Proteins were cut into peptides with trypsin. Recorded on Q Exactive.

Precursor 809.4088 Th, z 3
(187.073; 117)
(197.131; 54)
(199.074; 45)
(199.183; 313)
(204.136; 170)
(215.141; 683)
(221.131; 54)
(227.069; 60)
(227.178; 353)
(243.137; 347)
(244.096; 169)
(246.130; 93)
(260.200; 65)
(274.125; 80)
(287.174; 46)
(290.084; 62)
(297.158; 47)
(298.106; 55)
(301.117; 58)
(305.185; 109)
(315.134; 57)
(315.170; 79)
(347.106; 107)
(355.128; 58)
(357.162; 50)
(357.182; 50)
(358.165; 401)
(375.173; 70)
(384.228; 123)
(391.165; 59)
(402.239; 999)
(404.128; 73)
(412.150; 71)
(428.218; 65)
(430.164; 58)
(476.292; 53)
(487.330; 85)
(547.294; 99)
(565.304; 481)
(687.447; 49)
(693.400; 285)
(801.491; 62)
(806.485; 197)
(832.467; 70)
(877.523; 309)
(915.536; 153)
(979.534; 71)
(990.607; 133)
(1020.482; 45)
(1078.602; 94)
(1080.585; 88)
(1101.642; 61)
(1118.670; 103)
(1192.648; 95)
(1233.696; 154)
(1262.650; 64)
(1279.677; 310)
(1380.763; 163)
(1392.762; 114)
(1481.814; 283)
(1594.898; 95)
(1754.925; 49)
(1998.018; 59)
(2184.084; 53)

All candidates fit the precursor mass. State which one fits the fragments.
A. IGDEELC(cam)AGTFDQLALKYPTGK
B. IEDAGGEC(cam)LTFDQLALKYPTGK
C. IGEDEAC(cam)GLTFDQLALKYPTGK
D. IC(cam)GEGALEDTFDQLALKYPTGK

Which one? B, IEDAGGEC(cam)LTFDQLALKYPTGK. Count of matched b and y ions: 12 for A, 18 for B, 13 for C and 13 for D.

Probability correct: 0.90
Peak labels:
402.239	y4
215.141	a2
565.304	y5
358.165	b3
243.137	b2
877.523	y8
693.400	y6
1481.814	y13
806.485	y7
204.136	y2
244.096	DQ internal
1380.763	y12
1233.696	y11
990.607	y9
384.228	y4-H2O
187.073	DA internal
305.185	y3
347.106	GEC(cam) internal
1118.670	y10
547.294	y5-H2O
1594.898	y14
246.130	C(cam)L-CO internal
274.125	C(cam)L internal
404.128	GGEC(cam) internal
375.173	C(cam)LT internal
428.218	DQLA internal
290.084	EC(cam) internal
1101.642	y10-NH3
391.165	FDQ internal
1998.018	y18
301.117	DAGG internal
315.134	AGGE internal
476.292	ALKY internal
2184.084	y20
357.182	DQL internal
357.162	C(cam)LT-H2O internal
1754.925	y15
287.174	y3-H2O